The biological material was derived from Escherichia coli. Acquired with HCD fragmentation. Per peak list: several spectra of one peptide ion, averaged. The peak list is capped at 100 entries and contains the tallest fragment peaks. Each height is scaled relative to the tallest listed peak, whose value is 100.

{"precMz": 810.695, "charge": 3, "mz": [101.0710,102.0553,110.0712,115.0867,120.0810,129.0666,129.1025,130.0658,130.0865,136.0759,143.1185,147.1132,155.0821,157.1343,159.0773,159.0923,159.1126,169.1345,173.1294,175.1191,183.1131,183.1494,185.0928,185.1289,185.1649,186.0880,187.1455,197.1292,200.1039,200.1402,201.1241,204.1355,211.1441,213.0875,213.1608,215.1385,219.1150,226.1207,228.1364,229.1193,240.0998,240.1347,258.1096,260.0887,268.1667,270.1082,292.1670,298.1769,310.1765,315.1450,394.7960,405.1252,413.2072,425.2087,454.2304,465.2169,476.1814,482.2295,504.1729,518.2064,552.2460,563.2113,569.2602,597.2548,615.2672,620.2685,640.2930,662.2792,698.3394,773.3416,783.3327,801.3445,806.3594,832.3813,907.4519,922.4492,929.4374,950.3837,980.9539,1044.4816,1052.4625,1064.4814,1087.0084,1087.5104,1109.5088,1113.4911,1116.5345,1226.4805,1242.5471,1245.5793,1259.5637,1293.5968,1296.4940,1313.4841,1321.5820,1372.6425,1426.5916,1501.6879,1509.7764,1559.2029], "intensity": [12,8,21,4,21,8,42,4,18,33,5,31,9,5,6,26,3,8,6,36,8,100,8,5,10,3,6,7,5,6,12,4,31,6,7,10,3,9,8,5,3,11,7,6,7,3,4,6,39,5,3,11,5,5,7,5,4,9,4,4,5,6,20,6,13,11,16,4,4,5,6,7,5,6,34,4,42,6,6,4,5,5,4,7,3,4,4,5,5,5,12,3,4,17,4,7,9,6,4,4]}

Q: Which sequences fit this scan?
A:
- PLSDSDWQELGASDPGLASGDYK, carrying a sodium ion in place of a proton (+21.982 Da) at an undetermined site	almost certain

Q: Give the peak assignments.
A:
101.0710  Imm-Q
129.0666  int. GA
129.1025  y1-H2O+
130.0865  y1-NH3+
136.0759  Imm-Y
147.1132  y1+
155.0821  int. PG
157.1343  int. LA-CO
159.0773  int. AS
159.0923  Imm-W
173.1294  int. LS-CO
183.1131  int. LS-H2O
183.1494  a2+
185.0928  int. DP-CO
185.1289  int. LA
201.1241  int. LS
211.1441  b2+
213.0875  int. DP
260.0887  int. SGD
268.1667  int. PGL
270.1082  int. DPG
292.1670  y2-H2O+
298.1769  b3+
310.1765  y2+
315.1450  int. WQ
405.1252  int. SDSD
413.2072  b4+
425.2087  y3+
454.2304  y9++
482.2295  y4+
504.1729  int. DSDW
569.2602  y5+
597.2548  b6-H2O+
615.2672  b6+
640.2930  y6+
773.3416  a7+
783.3327  b7-H2O+
801.3445  b7+
806.3594  y16-H2O++
907.4519  y9+
1109.5088  y11+
1321.5820  b12+
1501.6879  y15+